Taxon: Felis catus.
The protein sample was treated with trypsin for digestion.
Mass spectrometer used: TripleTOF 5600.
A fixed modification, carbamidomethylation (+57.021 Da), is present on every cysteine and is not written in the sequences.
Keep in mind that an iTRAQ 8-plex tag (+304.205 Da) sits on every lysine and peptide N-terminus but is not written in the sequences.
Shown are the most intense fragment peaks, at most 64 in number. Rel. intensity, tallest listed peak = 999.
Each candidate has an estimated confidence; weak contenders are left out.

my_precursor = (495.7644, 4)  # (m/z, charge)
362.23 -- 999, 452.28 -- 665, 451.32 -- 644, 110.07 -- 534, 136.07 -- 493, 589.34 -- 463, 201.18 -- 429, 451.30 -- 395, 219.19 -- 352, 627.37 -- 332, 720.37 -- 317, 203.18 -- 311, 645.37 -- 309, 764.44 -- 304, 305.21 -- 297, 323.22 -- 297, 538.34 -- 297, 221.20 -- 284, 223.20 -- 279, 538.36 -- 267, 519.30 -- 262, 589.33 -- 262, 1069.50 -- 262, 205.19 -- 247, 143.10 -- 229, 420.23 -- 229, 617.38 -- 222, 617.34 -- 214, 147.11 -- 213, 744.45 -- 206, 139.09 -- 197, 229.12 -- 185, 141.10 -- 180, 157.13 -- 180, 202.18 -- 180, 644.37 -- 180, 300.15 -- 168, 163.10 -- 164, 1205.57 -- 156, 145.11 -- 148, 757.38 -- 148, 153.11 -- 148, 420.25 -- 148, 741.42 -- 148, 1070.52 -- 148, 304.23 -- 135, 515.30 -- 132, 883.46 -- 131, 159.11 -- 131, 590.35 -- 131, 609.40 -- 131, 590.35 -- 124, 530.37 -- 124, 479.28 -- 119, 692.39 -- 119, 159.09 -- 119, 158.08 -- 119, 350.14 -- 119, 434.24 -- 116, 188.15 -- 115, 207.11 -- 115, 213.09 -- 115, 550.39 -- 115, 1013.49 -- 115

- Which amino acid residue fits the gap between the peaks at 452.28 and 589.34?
  The gap equals 137.06 and corresponds to histidine (H), which has a residue mass of 137.06.

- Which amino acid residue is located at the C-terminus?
  K = lysine.

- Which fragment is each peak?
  {"y1 +K": 451.32, "y2 +S": 538.34, "b1 +F": 452.28, "b2 +H": 589.34, "b3 +M": 720.37, "b6 +YEG": 1069.50, "a3": 692.39, "int YEG": 350.14, "H immonium": 110.07, "Y immonium": 136.07}

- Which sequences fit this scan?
  FHMYEGYPLSK, probability 0.99

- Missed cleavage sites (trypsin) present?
  Zero.

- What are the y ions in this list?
  y1 and y2.

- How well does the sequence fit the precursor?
  Expected m/z 495.7682; deviation -7.6 ppm.